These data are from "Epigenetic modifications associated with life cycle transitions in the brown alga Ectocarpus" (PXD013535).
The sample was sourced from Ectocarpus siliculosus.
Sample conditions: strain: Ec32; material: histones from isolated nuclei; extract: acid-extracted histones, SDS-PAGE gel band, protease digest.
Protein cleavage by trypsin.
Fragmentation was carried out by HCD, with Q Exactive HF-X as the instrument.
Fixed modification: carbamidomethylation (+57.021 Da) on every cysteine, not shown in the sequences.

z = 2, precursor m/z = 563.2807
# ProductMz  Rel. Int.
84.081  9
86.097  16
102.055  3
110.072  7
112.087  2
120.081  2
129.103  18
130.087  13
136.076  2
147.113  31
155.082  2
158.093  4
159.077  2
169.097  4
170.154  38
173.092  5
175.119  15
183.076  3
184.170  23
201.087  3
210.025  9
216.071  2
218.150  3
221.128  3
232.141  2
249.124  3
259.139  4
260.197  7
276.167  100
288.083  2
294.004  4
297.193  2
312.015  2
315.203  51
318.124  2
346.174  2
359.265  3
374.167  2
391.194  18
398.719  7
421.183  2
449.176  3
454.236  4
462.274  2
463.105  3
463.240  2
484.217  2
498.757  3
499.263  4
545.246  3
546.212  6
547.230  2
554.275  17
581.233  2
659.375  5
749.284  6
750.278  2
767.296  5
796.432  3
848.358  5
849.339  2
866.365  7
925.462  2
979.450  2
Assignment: EAEHNADVIK
P(correct): 99%
Chemical formula: C47H76N14O18 | Mass error: +0.6 ppm | Explained intensity: 37% | Backbone bonds with an ion: 8 of 9 | Neutral mass: 1124.547 Da | Order not fixed by the main ion series: A6-D7
Fragment ions: y1 at 147.113 | y1-H2O at 129.103 | precursor-H2O++ at 554.275 | immonium L/I at 86.097 | y1-NH3 at 130.087 | immonium K-NH3 at 84.081 | immonium H at 110.072 | y2 at 260.197 | y7++ at 398.719 | b8 at 866.365 | b7-H2O at 749.284 | b7 at 767.296 | a2 at 173.092 | b8-H2O at 848.358 | y6 at 659.375 | y8-H2O++ at 454.236 | a1 at 102.055 | y3 at 359.265 | b2 at 201.087 | y7 at 796.432 | b2-H2O at 183.076 | y9++ at 498.757 | b4-H2O at 449.176 | b6-NH3++ at 318.124 | b8-NH3 at 849.339 | b7-NH3 at 750.278 | y8++ at 463.240 | b9 at 979.450 | b5 at 581.233